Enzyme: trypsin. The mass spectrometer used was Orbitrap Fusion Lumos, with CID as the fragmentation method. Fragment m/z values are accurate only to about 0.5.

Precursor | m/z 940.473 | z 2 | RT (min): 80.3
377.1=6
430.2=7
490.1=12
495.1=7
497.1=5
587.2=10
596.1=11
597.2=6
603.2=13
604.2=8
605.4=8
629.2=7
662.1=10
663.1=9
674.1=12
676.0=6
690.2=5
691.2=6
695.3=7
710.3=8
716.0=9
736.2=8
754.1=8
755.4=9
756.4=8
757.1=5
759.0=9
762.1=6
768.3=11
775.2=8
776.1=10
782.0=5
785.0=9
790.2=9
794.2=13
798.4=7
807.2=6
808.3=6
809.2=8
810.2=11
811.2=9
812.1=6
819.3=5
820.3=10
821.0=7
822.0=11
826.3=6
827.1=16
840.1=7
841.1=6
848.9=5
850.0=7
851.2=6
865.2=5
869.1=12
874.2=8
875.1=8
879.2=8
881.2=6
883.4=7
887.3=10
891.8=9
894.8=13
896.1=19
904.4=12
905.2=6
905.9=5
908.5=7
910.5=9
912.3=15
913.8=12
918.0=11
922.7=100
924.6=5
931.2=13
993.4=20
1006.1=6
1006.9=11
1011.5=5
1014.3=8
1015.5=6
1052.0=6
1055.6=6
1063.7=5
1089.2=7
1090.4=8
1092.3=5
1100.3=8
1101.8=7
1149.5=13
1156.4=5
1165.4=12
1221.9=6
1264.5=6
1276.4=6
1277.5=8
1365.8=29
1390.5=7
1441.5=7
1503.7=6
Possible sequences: {"AEQSVTDGVNYIILSDR": "confident"}
Mods: none | Formula: C80H130N22O30 | Theoretical neutral mass: 1878.9323 Da | Share of listed intensity explained: 12% | Cleavages seen: 6 of 16 | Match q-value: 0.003 | Precursor neutral mass: 1878.931 Da
Annotated peaks: 377.1 -> y3 | 490.1 -> y4 | 603.2 -> y5 | 887.3 -> b9 | 931.2 -> p-H2O++ | 993.4 -> y8 | 1149.5 -> y10 | 1264.5 -> y11 | 1277.5 -> b12 | 1390.5 -> b13 | 1503.7 -> b14